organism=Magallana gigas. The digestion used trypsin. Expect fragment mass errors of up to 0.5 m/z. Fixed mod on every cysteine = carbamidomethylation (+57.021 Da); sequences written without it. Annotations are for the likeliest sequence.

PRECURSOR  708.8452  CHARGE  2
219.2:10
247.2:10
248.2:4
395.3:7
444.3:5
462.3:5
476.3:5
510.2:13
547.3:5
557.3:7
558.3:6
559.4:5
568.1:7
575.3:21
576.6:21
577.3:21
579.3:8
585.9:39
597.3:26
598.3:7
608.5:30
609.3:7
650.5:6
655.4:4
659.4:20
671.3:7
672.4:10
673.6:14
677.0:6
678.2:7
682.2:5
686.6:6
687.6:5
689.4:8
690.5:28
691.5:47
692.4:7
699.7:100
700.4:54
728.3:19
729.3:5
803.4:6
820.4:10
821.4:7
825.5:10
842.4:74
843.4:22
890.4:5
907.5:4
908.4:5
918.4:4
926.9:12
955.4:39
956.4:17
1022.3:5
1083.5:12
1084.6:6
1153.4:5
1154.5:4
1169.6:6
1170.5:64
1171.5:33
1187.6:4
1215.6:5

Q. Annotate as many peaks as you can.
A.
  395.3 y3 +FTK
  510.2 y4 +D
  597.3 y5 +S
  728.3 y6 +M
  842.4 y7 +N
  955.4 y8 +L
  1083.5 y9 +Q
  1170.5 y10 +S
  585.9 y10 2+
  659.4 y11 2+ +F
  247.2 b2 +VF
  462.3 b4 +SQ
  575.3 b5 +L
  689.4 b6 +N
  820.4 b7 +M
  907.5 b8 +S
  1022.3 b9 +D
  1169.6 b10 +F
  579.3 y5-H2O
  1153.4 y10-NH3
  444.3 b4-H2O
  557.3 b5-H2O
  671.3 b6-H2O
  672.4 b6-NH3
  803.4 b7-NH3
  890.4 b8-NH3
  219.2 a2
  547.3 a5
  699.7 prec-H2O 2+
  598.3 y5 M+1
  729.3 y6 M+1
  821.4 b7 M+1
  843.4 y7 M+1
  956.4 y8 M+1
  1084.6 y9 M+1
  1154.5 y10-NH3 M+1
  1171.5 y10 M+1

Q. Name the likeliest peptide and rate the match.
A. VFSQLNMSDFTK, 0.99